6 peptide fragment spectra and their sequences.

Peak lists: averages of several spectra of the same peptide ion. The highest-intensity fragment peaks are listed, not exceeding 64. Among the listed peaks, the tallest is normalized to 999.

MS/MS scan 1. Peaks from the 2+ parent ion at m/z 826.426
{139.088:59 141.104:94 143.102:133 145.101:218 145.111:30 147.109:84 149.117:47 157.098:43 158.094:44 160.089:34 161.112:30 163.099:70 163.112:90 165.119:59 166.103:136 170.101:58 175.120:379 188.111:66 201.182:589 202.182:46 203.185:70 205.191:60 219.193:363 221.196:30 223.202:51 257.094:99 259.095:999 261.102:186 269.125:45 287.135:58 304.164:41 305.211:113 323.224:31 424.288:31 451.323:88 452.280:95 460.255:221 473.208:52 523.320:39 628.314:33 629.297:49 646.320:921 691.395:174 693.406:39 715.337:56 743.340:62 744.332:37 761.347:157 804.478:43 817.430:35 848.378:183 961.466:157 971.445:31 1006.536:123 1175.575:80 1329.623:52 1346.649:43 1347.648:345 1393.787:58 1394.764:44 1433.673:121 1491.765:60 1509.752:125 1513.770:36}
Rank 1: (itraq8)-FATMSDEDK(itraq8) (highly likely, 90%)
Formula: C57[13C]14H114N16[15N]2O24S
From protein: Mannonate dehydratase (uxuA, P24215)
Taxon: Escherichia coli
Peak annotations: cleaved tag (305.211); a1 (424.288); y1 (451.323); b1 (452.280); b2 (523.320); prec-H2O^2+ (817.430)

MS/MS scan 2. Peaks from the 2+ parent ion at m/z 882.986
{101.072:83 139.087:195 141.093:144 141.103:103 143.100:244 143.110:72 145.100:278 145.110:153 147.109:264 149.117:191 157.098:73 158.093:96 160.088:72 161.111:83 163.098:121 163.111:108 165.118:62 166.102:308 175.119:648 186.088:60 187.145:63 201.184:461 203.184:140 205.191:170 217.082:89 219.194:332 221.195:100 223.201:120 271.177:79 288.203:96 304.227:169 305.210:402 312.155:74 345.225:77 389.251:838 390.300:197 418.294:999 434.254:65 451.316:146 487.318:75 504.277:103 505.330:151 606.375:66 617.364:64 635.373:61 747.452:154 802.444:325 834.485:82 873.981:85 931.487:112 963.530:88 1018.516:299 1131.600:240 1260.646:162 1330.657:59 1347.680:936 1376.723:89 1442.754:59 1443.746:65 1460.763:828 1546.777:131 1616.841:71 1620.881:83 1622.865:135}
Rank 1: (itraq8)-ISELSEGQIDTLR (almost certain, 99%)
Formula: C68[13C]7H129N20[15N]O27
From protein: Small ribosomal subunit protein uS13 (rpsM, P0A7S9)
Taxon: Escherichia coli
Peak annotations: Q immonium (101.072); y1-NH3 (158.093); y1 (175.119); GQ internal (186.088); SE internal (217.082); y2-NH3 (271.177); y2 (288.203); cleaved tag (305.210); y3 (389.251); a1 (390.300); b1 (418.294); b2-H2O (487.318); y4 (504.277); b2 (505.330); a3 (606.375); y5 (617.364); b4 (747.452); y7 (802.444); b5 (834.485); prec-H2O^2+ (873.981); y8 (931.487); b6 (963.530); y9 (1018.516); y10 (1131.600); y11 (1260.646); y12-NH3 (1330.657); y12 (1347.680); b10 (1376.723)

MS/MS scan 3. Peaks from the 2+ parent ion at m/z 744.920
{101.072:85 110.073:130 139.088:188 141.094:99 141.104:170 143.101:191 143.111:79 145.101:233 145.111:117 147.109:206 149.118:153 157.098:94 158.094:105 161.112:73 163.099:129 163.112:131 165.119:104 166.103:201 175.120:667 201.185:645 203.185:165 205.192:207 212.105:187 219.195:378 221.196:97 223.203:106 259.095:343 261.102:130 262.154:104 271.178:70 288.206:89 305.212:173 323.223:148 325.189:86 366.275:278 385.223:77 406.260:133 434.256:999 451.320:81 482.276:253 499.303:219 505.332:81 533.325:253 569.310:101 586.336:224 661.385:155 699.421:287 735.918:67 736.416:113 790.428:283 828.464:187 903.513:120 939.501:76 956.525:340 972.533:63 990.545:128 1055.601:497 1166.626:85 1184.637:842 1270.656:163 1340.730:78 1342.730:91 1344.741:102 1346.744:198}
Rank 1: (itraq8)-EVQEISPNLR (almost certain, 99%)
Formula: C57[13C]7H109N18[15N]O21
From protein: UPF0325 protein YaeH (yaeH, P62768)
Taxon: Escherichia coli
Peak annotations: Q immonium (101.072); y1-NH3 (158.094); y1 (175.120); PN internal (212.105); y2-NH3 (271.178); y2 (288.206); cleaved tag (305.212); PNL internal (325.189); y3-NH3 (385.223); a1 (406.260); b1 (434.256); y4-NH3 (482.276); y4 (499.303); a2 (505.332); b2 (533.325); y5-NH3 (569.310); y5 (586.336); b3 (661.385); y6 (699.421); prec-H2O^2+ (735.918); prec-NH3^2+ (736.416); b4 (790.428); y7 (828.464); b5 (903.513); y8-NH3 (939.501); y8 (956.525); b6-H2O (972.533); b6 (990.545); y9 (1055.601); b8-NH3 (1184.637)

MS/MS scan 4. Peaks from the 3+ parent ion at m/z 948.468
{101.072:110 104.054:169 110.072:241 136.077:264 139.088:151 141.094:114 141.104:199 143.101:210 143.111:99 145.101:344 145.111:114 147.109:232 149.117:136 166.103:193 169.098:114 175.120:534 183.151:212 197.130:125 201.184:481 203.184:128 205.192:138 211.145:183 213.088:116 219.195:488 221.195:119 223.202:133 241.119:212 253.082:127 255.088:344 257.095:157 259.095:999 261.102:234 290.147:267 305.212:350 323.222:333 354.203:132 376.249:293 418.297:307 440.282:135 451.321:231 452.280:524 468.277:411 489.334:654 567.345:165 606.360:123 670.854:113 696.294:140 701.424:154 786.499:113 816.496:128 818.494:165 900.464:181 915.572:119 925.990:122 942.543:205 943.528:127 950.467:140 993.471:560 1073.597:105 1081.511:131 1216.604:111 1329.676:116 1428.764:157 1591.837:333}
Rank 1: (itraq8)-FPGPIVMTSN(deam)C(cam)IIDPTVGAYDDR (highly likely, 90%)
Formula: C118[13C]7H195N30[15N]O40S2
From protein: Hydroxylamine reductase (hcp, P75825)
Taxon: Escherichia coli
Peak annotations: M immonium (104.054); Y immonium (136.077); y1 (175.120); y2 (290.147); cleaved tag (305.212); b1 (452.280); b3 (606.360); y6 (696.294); b5 (816.496); b6 (915.572); y9 (993.471)

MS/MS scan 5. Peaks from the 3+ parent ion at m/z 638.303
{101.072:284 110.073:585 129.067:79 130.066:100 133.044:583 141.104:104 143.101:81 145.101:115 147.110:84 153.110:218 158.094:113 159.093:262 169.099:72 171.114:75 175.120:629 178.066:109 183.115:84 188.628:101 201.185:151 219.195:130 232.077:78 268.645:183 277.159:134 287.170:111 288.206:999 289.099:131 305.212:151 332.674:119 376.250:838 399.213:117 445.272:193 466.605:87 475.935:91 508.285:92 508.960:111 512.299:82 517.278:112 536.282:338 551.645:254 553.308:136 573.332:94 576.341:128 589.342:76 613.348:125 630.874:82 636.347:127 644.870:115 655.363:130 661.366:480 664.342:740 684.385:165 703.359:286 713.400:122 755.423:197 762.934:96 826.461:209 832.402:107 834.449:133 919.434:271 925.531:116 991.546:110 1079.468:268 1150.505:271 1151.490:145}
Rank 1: (itraq8)-AC(cam)QVAC(cam)SEWNDIR (almost certain, 99%)
Formula: C72[13C]7H125N24[15N]O26S2
Peak annotations: Q immonium (101.072); C(cam) immonium (133.044); y1-NH3 (158.094); W immonium (159.093); VA internal (171.114); y1 (175.120); AC(cam) internal (232.077); y2 (288.206); C(cam)Q internal (289.099); cleaved tag (305.212); b1 (376.250); a2 (508.285); y4 (517.278); b2 (536.282); a3 (636.347); b3 (664.342); y5 (703.359); y6 (832.402); b5 (834.449); y7 (919.434); y8 (1079.468); y9 (1150.505); y9 M+1 (1151.490)

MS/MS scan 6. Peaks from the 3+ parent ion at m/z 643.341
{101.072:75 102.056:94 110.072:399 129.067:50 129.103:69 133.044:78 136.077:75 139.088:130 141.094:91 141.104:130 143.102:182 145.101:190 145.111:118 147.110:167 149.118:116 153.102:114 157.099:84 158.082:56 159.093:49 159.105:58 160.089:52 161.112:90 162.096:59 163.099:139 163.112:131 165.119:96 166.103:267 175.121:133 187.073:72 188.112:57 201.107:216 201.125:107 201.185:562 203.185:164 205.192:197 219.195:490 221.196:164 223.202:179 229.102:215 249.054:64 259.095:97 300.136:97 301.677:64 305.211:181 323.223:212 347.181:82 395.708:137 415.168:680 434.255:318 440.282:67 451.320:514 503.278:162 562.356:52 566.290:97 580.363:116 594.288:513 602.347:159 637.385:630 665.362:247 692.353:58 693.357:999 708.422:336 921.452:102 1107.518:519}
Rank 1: (itraq8)-EC(cam)VPMADLAGEK(itraq8) (almost certain, 99%)
Formula: C68[13C]14H138N20[15N]2O26S2
From protein: DNA-binding transcriptional dual regulator OxyR (oxyR, P0ACQ4)
Taxon: Escherichia coli
Peak annotations: E immonium (102.056); C(cam) immonium (133.044); PMA internal (300.136); cleaved tag (305.211); PMAD internal (415.168); b1 (434.255); y1 (451.320); y2-H2O (562.356); a2 (566.290); y2 (580.363); b2 (594.288); y3 (637.385); a3 (665.362); b3 (693.357); y4 (708.422); b5 (921.452); b7 (1107.518)

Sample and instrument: The sample is from Escherichia coli. Dissociation method: HCD.